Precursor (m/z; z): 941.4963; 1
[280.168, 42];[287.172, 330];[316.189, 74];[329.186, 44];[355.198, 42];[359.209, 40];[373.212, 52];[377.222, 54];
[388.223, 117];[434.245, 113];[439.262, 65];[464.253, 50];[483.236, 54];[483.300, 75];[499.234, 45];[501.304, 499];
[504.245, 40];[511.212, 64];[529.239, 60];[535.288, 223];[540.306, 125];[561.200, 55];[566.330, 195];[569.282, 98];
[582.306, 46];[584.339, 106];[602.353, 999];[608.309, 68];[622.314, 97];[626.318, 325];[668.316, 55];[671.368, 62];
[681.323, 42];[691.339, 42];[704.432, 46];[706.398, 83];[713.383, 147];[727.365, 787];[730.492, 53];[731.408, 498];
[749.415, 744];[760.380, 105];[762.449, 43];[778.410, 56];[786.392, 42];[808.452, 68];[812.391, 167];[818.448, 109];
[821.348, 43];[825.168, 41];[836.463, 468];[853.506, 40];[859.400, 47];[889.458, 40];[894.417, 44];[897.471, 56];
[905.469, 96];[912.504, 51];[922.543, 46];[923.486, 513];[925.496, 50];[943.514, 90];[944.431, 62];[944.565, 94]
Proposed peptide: TITGKTFSS, probability 0.99
Chemical formula: C41H68N10O15; Precursor mass error: +2.6 ppm; Intensity explained: 67%; Bond coverage: 7 of 8; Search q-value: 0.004; Source protein: Actin-related protein 2/3 complex subunit 2 (ARPC2, O15144); Location: 291-299; Organism: Homo sapiens; Precursor neutral mass: 940.489 Da; Residues whose order the peaks leave open: T1-I2
Fragment annotation: 287.172 is int TGK, 316.189 is b3, 355.198 is b4-H2O, 359.209 is int KTF-H2O, 373.212 is b4, 377.222 is int KTF, 388.223 is int TGKT, 434.245 is int GKTF, 464.253 is int KTFS, 483.300 is b5-H2O, 501.304 is b5, 584.339 is b6-H2O, 602.353 is b6, 608.309 is y6-H2O, 626.318 is y6, 727.365 is y7, 731.408 is b7-H2O, 749.415 is b7, 808.452 is a8, 818.448 is b8-H2O, 836.463 is b8, 923.486 is prec-H2O

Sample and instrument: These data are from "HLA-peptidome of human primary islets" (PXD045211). Organism: Homo sapiens. Recorded for this sample: material: pancreatic islets; clinical group: non-diabetic donor; treatment: none (untreated); extract: HLA class I-bound peptides (W6/32 immunoprecipitation). Proteolytic digestion was not part of the sample preparation. For these measurements the instrument was timsTOF SCP.